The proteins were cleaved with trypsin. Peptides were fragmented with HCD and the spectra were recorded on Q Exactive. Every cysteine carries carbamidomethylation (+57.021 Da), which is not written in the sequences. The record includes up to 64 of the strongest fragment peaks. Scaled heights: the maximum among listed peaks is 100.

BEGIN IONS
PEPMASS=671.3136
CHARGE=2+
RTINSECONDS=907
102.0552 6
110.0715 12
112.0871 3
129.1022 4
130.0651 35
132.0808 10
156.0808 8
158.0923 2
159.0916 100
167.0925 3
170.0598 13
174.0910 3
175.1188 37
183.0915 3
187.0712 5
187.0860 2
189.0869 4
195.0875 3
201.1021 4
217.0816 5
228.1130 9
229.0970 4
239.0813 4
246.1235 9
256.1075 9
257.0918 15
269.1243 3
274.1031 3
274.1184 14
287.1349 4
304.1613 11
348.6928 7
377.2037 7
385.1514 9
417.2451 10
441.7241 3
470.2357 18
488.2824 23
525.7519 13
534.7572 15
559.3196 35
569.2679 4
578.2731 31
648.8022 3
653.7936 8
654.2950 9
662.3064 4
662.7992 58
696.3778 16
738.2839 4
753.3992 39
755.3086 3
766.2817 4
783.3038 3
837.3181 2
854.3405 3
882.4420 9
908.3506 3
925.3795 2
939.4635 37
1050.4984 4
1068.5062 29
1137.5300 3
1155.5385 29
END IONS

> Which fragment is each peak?
y1 +R 175.1188; y2 +E 304.1613; y3 +I 417.2451; y4 +A 488.2824; y5 +A 559.3196; y6 +H 696.3778; y6(2+) 348.6928; y7 +G 753.3992; y7(2+) 377.2037; y8 +E 882.4420; y8(2+) 441.7241; y9 +G 939.4635; y9(2+) 470.2357; y10 +E 1068.5062; y10(2+) 534.7572; y11 +S 1155.5385; y11(2+) 578.2731; b2 +WS 274.1184; b7 783.3038; b8 +A 854.3405; b9 +A 925.3795; y1-17 158.0923; y2-17 287.1349; y10-18 1050.4984; y10-18(2+) 525.7519; y11-18 1137.5300; y11-18(2+) 569.2679; b2-18 256.1075; b3-18 385.1514; a2 246.1235; a7 755.3086; p-18(2+) 662.3064; p-17(2+) 662.7992; int GH-28 167.0925; int EG 187.0712; int SE-28 189.0869; int GH 195.0875; int SE 217.0816; int SEG 274.1031; imm(E) 102.0552; imm(H) 110.0715; imm(R-17) 112.0871; imm(W) 159.0916

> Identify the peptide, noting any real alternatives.
WSEGEGHAAIER
Confidence: near certain
Lower-ranked matches: none in contention

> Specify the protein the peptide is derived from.
Putative creatinine amidohydrolase (Cst_c10320, L7VIX2, Thermoclostridium stercorarium), residues 274 to 285; the same sequence is also encoded elsewhere (other genes: 1).

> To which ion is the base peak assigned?
m/z 159.0916 is due to imm(W), that is, the immonium ion of tryptophan.

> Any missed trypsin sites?
Count: 0.